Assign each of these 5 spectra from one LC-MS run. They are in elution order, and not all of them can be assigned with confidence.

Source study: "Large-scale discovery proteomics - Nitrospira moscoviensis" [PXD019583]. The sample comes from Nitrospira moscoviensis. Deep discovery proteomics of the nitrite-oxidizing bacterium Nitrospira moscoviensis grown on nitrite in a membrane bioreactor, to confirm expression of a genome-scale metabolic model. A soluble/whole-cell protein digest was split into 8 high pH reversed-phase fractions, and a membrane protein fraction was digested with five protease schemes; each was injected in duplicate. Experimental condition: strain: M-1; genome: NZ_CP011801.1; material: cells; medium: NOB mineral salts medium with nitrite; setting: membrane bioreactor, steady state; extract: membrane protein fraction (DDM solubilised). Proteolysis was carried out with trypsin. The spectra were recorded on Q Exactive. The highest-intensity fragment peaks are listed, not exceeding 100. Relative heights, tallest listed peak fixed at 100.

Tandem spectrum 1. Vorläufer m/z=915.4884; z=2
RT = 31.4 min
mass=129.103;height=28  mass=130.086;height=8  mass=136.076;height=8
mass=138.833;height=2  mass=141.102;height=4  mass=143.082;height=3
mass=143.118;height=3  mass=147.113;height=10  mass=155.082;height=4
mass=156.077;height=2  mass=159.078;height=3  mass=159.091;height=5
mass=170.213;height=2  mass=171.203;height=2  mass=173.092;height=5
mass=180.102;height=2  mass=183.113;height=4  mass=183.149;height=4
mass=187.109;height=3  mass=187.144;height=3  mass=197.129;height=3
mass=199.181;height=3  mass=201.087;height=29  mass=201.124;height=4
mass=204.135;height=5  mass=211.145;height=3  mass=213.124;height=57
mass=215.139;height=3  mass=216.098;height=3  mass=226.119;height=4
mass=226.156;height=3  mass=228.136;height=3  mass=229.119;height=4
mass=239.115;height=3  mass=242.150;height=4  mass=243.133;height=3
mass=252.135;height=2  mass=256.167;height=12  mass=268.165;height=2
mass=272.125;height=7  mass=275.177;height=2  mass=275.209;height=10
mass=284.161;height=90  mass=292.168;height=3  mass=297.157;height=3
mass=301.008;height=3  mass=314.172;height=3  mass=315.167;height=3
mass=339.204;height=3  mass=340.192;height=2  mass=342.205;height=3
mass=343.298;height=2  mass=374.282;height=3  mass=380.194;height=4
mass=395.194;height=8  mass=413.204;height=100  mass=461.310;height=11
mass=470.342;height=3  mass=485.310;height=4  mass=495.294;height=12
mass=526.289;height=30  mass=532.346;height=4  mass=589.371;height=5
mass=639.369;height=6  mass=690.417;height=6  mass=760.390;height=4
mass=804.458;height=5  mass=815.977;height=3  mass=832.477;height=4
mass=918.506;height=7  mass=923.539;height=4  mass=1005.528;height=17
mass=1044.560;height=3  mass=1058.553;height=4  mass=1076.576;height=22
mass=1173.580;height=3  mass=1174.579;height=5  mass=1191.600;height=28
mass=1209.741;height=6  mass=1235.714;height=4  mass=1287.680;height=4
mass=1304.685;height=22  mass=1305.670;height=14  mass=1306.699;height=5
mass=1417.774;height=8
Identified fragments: 147.113 -> y1 | 275.209 -> y2 | 374.282 -> y3 | 461.310 -> y4 | 532.346 -> y5 | 589.371 -> y6 | 690.417 -> y7 | 804.458 -> y8 | 918.506 -> y9 | 1005.528 -> y10 | 1076.576 -> y11 | 1191.600 -> y12 | 1304.685 -> y13 | 1417.774 -> y14 | 213.124 -> b2 | 284.161 -> b3 | 413.204 -> b4 | 526.289 -> b5 | 639.369 -> b6 | 129.103 -> y1-H2O | 130.086 -> y1-NH3 | 1058.553 -> y11-H2O | 1173.580 -> y12-H2O | 1174.579 -> y12-NH3 | 395.194 -> b4-H2O | 256.167 -> a3 | 143.082 -> AA internal | 159.078 -> AS internal | 173.092 -> AE-CO internal | 187.109 -> SV internal | 201.087 -> AE internal | 201.124 -> LD-CO internal | 215.139 -> EL-CO internal | 216.098 -> NT internal | 229.119 -> LD internal | 243.133 -> EL internal | 272.125 -> AAE internal | 314.172 -> AEL internal | 315.167 -> GASV internal | 342.205 -> LLD internal
Assignment: [Formyl]-LAAELLDASNNTGASVKK
Certainty: good

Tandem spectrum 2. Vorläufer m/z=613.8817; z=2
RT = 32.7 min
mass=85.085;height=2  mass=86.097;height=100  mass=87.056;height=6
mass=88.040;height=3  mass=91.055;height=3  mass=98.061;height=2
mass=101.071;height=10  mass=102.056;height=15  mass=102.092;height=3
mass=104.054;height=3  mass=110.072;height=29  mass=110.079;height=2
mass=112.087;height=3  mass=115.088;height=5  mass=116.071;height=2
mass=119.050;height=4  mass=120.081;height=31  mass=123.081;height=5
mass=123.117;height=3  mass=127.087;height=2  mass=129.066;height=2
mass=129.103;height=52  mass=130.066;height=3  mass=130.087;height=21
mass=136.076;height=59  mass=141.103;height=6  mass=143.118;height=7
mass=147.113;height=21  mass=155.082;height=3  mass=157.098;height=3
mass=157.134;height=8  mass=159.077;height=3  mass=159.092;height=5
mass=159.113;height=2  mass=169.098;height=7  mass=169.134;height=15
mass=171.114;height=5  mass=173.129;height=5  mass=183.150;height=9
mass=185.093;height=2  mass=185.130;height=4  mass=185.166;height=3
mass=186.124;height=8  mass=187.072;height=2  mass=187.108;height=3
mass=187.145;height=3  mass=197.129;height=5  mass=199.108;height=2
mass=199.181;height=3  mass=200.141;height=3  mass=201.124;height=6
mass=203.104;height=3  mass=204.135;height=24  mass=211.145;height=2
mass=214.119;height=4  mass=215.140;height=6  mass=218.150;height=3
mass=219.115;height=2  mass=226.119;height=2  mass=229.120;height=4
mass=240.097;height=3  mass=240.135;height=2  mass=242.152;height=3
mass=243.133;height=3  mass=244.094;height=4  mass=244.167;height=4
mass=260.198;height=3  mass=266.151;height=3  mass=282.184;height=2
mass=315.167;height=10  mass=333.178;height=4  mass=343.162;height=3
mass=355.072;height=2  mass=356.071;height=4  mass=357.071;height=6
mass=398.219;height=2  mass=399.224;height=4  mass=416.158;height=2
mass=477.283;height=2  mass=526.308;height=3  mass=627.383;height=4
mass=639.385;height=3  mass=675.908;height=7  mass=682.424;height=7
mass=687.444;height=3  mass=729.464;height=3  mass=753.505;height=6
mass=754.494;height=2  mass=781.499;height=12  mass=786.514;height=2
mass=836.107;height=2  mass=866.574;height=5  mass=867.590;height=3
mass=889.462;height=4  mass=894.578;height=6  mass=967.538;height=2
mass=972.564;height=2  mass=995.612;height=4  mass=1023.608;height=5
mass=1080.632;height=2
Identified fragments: 147.113 -> y1 | 204.135 -> y2 | 333.178 -> y3 | 682.424 -> b6 | 781.499 -> b7 | 894.578 -> b8 | 1023.608 -> b9 | 1080.632 -> b10 | 129.103 -> y1-H2O | 130.087 -> y1-NH3 | 186.124 -> y2-H2O | 187.108 -> y2-NH3 | 315.167 -> y3-H2O | 753.505 -> a7 | 399.224 -> GVLE internal | 86.097 -> Imm-L/I | 102.056 -> Imm-E | 112.087 -> Imm-R-NH3
Assignment: [Formyl]-IRITIGVLEGK
Certainty: tentative
Also possible: IRIT[Formyl]IGVLEGK - speculative
Same sequence; the site is what is uncertain.

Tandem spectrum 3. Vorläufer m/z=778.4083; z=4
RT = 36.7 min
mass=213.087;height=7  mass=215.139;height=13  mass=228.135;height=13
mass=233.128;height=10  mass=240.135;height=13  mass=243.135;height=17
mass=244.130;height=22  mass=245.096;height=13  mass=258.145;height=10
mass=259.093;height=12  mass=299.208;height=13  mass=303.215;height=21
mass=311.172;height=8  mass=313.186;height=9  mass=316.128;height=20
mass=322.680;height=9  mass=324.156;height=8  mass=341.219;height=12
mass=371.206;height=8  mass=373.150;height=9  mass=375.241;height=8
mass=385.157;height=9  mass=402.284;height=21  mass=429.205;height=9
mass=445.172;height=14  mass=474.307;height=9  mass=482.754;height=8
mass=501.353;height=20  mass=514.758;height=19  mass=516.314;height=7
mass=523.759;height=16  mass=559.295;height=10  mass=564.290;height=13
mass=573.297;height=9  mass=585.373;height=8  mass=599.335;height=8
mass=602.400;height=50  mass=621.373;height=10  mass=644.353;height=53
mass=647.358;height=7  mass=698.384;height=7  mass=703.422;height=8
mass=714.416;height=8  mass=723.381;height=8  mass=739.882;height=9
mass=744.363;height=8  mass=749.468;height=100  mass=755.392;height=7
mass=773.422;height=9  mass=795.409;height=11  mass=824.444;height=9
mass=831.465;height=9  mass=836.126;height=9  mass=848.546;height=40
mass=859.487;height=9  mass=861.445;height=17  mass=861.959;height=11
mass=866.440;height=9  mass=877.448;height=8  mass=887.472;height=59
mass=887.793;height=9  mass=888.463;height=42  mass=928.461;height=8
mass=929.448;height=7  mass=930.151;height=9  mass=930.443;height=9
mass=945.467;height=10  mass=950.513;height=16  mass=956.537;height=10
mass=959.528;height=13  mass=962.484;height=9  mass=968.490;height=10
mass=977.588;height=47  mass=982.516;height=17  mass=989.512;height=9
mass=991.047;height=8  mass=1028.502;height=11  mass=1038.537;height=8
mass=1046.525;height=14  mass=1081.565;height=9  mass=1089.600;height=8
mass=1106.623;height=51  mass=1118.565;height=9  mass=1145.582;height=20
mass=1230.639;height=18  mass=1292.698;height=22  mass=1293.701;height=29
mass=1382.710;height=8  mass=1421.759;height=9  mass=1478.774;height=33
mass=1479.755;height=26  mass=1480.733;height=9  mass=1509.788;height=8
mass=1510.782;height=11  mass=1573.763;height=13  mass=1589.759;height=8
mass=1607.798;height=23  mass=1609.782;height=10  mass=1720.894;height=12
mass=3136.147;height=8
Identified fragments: 303.215 -> y2 | 402.284 -> y3 | 501.353 -> y4 | 602.400 -> y5 | 749.468 -> y6 | 375.241 -> y6^2+ | 848.546 -> y7 | 977.588 -> y8 | 1106.623 -> y9 | 1292.698 -> y10 | 1421.759 -> y11 | 1478.774 -> y12 | 739.882 -> y12^2+ | 1607.798 -> y13 | 1720.894 -> y14 | 989.512 -> y17^2+ | 244.130 -> b3 | 773.422 -> b7 | 887.472 -> b8 | 585.373 -> y5-NH3 | 1089.600 -> y9-NH3 | 795.409 -> y13-H2O^2+ | 240.135 -> GTV-H2O internal | 258.145 -> GTV internal | 373.150 -> GEW internal | 445.172 -> EWE internal | 644.353 -> PYRLN internal | 1293.701 -> y10 M+1
Assignment: SGVPYRLNPM[Oxidation]GTVLEGEWEEVFTVVRK at M+2
Certainty: good
Also possible: SGVPYRLN[Deamidated]PM[Oxidation]GTVLEGEWEEVFTVVRK at M+1 - speculative
The 1 Da shift has two readings: isotope or deamidation.

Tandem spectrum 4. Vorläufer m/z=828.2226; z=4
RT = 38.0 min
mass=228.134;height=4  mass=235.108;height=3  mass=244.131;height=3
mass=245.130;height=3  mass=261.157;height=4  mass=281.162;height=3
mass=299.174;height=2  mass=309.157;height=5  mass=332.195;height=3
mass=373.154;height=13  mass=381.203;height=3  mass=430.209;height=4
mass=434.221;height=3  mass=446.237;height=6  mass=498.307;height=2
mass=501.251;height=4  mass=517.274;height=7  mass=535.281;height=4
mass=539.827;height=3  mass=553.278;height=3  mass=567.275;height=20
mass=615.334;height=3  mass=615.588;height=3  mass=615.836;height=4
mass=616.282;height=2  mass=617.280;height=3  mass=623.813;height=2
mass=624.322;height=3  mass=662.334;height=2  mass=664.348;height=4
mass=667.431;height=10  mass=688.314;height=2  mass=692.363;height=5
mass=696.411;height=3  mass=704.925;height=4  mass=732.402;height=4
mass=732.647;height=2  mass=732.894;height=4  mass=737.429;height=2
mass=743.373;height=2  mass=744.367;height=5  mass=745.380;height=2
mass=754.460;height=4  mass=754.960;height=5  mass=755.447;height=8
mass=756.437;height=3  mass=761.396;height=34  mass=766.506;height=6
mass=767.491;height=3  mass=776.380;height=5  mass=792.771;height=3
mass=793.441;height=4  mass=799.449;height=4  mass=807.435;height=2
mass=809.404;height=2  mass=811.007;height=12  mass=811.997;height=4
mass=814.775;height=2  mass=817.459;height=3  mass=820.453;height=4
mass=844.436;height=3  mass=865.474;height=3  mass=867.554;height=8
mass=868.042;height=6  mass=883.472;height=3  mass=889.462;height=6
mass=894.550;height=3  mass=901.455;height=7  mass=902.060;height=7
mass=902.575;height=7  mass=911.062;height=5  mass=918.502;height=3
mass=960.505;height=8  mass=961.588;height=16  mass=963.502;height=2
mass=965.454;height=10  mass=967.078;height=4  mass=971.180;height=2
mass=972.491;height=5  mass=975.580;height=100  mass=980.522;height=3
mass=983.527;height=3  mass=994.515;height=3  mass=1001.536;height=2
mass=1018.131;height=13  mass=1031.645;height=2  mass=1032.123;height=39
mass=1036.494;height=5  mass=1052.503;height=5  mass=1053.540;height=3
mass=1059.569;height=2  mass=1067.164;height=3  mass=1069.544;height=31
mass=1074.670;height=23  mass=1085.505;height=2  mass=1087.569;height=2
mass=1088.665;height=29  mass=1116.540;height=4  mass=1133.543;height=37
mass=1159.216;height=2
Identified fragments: 261.157 -> y2 | 332.195 -> y3 | 446.237 -> y4 | 517.274 -> y5 | 664.348 -> y6 | 761.396 -> y7 | 381.203 -> y7^2+ | 965.454 -> y9 | 1036.494 -> y10 | 1133.543 -> y11 | 567.275 -> y11^2+ | 623.813 -> y12^2+ | 667.431 -> b7 | 766.506 -> b8 | 894.550 -> b9 | 498.307 -> b10^2+ | 704.925 -> b14^2+ | 754.460 -> b15^2+ | 811.007 -> b16^2+ | 867.554 -> b17^2+ | 911.062 -> b18^2+ | 975.580 -> b19^2+ | 1032.123 -> b20^2+ | 1088.665 -> b21^2+ | 244.131 -> y2-NH3 | 744.367 -> y7-NH3 | 844.436 -> y8-CH4SO | 901.455 -> y9-CH4SO | 972.491 -> y10-CH4SO | 1069.544 -> y11-CH4SO | 535.281 -> y11-CH4SO^2+ | 539.827 -> b11-H2O^2+ | 696.411 -> b14-NH3^2+ | 902.060 -> b18-H2O^2+ | 967.078 -> b19-NH3^2+ | 228.134 -> VQ internal | 245.130 -> PF internal | 299.174 -> IGGA internal | 373.154 -> PAGM[Oxidation] internal | 430.209 -> PFAN internal | 501.251 -> PFANA internal | 617.280 -> PAGM[Oxidation]PF internal | 754.960 -> b15^2+ M+1
Assignment: VRIGGALVQTTVGRVLLSEILPAGM[Oxidation]PFANANK at M+1
Certainty: firm

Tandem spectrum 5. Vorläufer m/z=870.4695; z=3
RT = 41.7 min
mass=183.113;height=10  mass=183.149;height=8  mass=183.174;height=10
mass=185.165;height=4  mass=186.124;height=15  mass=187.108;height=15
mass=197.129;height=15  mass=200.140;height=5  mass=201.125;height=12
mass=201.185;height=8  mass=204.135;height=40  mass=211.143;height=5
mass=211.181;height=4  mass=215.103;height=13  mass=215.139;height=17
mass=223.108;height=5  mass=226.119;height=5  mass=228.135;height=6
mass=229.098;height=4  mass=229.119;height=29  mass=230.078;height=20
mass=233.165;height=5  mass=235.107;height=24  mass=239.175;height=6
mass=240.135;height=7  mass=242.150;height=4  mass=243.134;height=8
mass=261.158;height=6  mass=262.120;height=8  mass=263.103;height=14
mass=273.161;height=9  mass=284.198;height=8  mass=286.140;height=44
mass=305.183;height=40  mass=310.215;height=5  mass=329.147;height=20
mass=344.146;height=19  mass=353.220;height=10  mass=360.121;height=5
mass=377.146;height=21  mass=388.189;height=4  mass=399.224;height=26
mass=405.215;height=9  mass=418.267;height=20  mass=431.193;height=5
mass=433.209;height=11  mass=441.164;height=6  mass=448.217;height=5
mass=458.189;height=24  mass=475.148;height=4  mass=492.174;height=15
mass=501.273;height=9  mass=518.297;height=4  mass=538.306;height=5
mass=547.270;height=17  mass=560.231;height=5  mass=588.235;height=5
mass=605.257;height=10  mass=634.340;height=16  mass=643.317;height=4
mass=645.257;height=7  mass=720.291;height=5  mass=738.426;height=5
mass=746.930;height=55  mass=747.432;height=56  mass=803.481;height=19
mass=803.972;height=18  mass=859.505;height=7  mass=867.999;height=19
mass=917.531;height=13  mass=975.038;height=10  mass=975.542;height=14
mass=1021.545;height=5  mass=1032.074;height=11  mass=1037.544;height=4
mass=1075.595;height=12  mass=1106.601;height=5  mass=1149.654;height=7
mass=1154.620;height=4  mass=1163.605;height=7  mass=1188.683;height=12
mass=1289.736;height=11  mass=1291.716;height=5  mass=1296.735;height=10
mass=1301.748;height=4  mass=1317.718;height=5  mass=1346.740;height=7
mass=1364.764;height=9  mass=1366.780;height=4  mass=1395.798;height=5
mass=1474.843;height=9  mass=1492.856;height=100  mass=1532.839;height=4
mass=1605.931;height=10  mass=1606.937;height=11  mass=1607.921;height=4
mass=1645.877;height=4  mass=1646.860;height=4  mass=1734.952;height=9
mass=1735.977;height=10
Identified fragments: 204.135 -> y2 | 305.183 -> y3 | 418.267 -> y4 | 634.340 -> y6 | 747.432 -> y7 | 1149.654 -> y10 | 1296.735 -> y11 | 1395.798 -> y12 | 1492.856 -> y13 | 746.930 -> y13^2+ | 1605.931 -> y14 | 803.481 -> y14^2+ | 867.999 -> y15^2+ | 917.531 -> y16^2+ | 975.038 -> y17^2+ | 1163.605 -> y20^2+ | 284.198 -> b3 | 399.224 -> b4 | 186.124 -> y2-H2O | 187.108 -> y2-NH3 | 201.125 -> y4-NH3^2+ | 1474.843 -> y13-H2O | 738.426 -> y13-NH3^2+ | 643.317 -> b6-H2O | 183.149 -> IP-CO internal | 197.129 -> PV internal | 211.143 -> IP internal | 215.103 -> DV internal | 215.139 -> LT internal | 229.119 -> LD internal | 233.165 -> FI-CO internal | 235.107 -> DF-CO internal | 243.134 -> EI internal | 261.158 -> FI internal | 263.103 -> DF internal | 286.140 -> GLD internal | 310.215 -> IPV internal | 344.146 -> DVE internal | 433.209 -> GLDF internal | 975.542 -> y17^2+ M+1 | 1606.937 -> y14 M+1
Assignment: IGLDFN[Deamidated]DVEIPVFVRFISELTGK
Certainty: fair
Also possible: IGLDFNDVEIPVFVRFISELTGK at M+1 - speculative
The 1 Da shift has two readings: isotope or deamidation.